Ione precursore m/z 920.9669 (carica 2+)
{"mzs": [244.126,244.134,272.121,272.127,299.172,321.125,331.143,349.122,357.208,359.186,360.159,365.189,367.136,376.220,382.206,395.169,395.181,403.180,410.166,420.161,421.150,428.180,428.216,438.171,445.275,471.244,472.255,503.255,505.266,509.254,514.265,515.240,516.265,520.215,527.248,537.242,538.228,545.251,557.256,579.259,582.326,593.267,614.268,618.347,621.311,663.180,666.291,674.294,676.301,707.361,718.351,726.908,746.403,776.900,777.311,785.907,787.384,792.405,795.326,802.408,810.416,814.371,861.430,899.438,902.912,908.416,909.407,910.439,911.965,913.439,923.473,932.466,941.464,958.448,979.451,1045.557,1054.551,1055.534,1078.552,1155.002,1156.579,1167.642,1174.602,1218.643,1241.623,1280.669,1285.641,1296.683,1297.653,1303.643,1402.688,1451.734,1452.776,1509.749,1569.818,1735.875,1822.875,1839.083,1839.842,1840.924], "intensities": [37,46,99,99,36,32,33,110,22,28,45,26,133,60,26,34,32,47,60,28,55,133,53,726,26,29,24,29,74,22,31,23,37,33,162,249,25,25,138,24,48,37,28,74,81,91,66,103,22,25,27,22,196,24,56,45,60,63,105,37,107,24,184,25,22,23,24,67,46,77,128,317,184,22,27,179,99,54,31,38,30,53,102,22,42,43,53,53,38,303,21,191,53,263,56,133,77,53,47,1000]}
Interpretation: (cam)-DVSSVELLMNNHQGIK
Confidence: 70%
Not ruled out: D(cam)VSSVELLMNNHQGIK (5%); anything else (25%)
Too few site-determining ions to place the modification firmly.
Annotated peaks for the leading candidate:
445.28,y4
582.33,y5
810.42,y7
941.46,y8
1054.55,y9
1167.64,y10
1296.68,y11
1569.82,y14
272.13,b2
545.25,b5
674.29,b6
787.38,b7
776.90,y14-NH3^2+
428.18,b4-H2O
527.25,b5-H2O
244.13,a2
911.97,p-H2O^2+
1840.92,p

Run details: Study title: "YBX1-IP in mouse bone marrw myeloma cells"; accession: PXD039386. Organism of origin: Mus musculus. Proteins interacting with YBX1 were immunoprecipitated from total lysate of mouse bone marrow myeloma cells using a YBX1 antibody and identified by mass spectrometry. Sample conditions: material: bone marrow myeloma cells; treatment: immunoprecipitation with anti-YBX1 antibody; extract: YBX1 immunoprecipitate, in-gel trypsin digest. The proteins had been digested by trypsin. The fragmentation method was CID, and the measurements were made on Q Exactive HF.